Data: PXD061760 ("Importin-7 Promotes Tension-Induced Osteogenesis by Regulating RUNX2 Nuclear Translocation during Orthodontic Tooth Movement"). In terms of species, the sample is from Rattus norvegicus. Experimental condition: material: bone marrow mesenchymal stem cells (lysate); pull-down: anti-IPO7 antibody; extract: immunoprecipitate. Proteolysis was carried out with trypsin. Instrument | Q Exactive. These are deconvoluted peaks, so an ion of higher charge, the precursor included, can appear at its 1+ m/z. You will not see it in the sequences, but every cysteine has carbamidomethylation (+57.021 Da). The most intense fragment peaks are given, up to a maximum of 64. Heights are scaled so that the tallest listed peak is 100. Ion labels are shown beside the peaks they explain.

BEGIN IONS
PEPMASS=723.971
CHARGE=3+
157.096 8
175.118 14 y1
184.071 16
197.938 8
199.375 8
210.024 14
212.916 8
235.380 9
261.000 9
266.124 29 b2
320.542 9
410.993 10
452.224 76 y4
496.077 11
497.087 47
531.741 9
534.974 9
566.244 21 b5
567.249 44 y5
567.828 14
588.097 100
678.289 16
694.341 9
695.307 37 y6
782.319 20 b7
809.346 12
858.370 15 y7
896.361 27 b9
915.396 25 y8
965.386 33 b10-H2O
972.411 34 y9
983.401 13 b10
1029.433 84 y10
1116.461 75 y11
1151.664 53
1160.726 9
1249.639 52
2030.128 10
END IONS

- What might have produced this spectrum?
  HQGGWTDGGSASGGGYQDGGYR, probability 99%

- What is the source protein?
  Protein FAM98A (Fam98a, Q5FWT1), residues 378 to 399.

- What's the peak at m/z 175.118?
  You are looking at y1 at m/z 175.118, which corresponds to the last residue (R), charge 1+.

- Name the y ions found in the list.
  y1, y4, y5, y6, y7, y8, y9, y10 and y11.

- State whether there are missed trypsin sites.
  None present.